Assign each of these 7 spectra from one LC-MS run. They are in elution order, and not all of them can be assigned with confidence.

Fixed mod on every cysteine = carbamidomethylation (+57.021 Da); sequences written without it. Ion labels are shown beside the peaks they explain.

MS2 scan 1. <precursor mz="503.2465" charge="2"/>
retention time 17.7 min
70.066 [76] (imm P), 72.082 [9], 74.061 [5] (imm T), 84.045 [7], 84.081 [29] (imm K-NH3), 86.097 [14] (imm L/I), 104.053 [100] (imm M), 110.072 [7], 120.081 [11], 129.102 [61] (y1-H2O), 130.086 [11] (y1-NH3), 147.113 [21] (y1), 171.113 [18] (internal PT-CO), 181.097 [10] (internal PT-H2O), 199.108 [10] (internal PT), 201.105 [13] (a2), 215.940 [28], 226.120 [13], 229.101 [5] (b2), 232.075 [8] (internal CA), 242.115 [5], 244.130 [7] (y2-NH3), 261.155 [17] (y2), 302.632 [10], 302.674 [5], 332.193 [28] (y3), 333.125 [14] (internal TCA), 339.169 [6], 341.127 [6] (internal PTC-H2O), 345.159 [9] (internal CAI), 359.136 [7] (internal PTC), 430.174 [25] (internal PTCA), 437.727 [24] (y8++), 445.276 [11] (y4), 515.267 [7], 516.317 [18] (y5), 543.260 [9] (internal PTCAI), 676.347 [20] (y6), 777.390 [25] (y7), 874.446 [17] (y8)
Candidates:
#1 MPTCAIANK [0.99]
Explained intensity: 85%
Order not fixed by the main ion series: none

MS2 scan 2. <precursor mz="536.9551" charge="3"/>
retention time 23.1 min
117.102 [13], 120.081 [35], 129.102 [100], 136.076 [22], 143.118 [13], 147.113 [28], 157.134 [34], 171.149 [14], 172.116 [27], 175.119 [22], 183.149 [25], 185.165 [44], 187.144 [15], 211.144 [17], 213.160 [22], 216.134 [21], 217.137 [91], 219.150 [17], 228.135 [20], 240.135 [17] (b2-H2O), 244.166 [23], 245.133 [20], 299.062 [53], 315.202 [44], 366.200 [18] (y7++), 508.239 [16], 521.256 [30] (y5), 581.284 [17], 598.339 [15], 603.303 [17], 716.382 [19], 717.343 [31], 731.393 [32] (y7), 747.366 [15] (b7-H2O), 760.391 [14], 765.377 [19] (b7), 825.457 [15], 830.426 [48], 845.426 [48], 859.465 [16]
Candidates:
#1 EKPPPSELPLTASKD [0.60]

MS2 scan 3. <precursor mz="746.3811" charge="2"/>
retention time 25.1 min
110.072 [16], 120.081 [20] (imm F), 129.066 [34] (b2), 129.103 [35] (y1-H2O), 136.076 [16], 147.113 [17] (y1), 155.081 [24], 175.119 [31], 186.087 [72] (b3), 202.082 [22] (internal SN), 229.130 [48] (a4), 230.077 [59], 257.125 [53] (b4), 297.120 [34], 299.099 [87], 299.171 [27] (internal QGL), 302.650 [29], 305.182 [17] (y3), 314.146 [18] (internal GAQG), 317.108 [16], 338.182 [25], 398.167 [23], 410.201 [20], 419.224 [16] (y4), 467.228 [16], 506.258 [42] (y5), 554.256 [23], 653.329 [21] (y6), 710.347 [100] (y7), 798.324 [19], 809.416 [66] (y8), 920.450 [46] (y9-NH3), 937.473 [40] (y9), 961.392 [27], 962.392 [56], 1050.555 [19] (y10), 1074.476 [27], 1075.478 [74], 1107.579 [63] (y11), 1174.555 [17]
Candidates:
#1 GAGAQGLQVGFSNSAK [0.99]
Explained intensity: 55%
Order not fixed by the main ion series: G1-A2, S14-A15

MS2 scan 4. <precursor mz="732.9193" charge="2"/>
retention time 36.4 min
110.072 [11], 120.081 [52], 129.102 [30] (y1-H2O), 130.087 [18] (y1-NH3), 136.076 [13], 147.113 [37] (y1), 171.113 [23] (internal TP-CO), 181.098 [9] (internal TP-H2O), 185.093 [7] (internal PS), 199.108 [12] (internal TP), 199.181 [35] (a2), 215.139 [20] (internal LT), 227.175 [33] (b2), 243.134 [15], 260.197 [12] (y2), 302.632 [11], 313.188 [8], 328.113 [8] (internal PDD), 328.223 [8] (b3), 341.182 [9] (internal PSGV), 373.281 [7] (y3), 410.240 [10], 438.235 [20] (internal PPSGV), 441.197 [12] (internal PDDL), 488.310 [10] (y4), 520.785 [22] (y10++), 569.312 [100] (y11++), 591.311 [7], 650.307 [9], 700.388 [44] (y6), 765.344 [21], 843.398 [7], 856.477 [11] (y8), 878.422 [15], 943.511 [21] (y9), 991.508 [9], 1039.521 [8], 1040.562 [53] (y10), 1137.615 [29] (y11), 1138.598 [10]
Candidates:
#1 LLTPPSGVPDDLIK [0.99]
Explained intensity: 74%
Order not fixed by the main ion series: G7-V8, P9-D10

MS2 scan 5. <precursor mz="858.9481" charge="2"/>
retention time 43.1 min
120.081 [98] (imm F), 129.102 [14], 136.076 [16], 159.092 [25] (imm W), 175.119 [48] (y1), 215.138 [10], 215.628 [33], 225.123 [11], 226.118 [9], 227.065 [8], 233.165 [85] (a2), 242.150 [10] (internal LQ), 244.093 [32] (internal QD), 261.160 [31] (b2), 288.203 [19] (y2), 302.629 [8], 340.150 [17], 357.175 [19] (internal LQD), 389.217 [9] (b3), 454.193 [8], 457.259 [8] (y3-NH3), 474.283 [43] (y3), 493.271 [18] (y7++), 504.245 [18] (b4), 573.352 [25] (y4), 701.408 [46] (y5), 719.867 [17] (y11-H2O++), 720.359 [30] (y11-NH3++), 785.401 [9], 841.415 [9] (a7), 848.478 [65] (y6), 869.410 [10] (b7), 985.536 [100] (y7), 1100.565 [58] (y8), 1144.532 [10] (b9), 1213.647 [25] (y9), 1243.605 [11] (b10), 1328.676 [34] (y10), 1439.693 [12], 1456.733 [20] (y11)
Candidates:
#1 FLQDLDHFQVWLR [0.99]
Explained intensity: 86%
Order not fixed by the main ion series: F1-L2

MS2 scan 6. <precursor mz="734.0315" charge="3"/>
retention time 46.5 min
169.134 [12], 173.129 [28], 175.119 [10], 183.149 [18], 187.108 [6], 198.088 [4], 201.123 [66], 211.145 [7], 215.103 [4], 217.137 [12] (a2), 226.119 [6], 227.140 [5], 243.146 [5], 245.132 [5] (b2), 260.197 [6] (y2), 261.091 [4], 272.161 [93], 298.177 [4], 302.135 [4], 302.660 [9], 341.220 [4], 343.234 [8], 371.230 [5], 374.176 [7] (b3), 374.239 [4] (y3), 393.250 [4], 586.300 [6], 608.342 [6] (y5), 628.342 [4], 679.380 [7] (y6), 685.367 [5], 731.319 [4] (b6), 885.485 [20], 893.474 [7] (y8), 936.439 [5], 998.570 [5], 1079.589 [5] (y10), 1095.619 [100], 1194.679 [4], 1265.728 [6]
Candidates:
#1 IMELEDYVQSVDVASFNKL [0.90]
Explained intensity: 12%
Order not fixed by the main ion series: I1-M2, L4-D6, Y7-Q9, S10-V11, D12-V13, S15-F16, K18-L19

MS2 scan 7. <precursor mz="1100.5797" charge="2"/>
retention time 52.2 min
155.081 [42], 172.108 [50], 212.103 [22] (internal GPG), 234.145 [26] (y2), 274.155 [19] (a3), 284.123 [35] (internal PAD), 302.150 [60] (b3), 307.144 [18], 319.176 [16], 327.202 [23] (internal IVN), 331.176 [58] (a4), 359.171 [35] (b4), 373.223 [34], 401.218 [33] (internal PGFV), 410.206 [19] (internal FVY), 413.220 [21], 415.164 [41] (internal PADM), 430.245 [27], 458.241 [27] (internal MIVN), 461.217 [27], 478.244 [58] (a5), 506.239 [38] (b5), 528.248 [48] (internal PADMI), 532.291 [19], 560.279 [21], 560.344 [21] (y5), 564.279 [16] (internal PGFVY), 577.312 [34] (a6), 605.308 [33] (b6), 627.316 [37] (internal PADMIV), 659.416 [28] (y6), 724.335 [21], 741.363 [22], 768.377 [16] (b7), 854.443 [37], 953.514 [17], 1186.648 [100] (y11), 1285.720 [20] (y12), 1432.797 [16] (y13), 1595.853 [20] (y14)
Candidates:
#1 FGPGFVYFVPADMIVNLVSK [0.99]
Explained intensity: 70%
Order not fixed by the main ion series: F1-P3, P10-I14, N16-V18, S19-K20

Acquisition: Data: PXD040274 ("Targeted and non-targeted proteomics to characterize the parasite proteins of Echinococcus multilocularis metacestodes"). The sample was obtained from Echinococcus multilocularis. The study characterises the proteome of in vitro grown Echinococcus multilocularis metacestodes, comparing vesicle tissue, vesicle fluid and conditioned culture medium, plus vesicle fluid from infected mice, and uses targeted proteomics to follow uptake of HA-tagged antigen B subunits. Digestion enzyme: trypsin. Ions fragmented via HCD.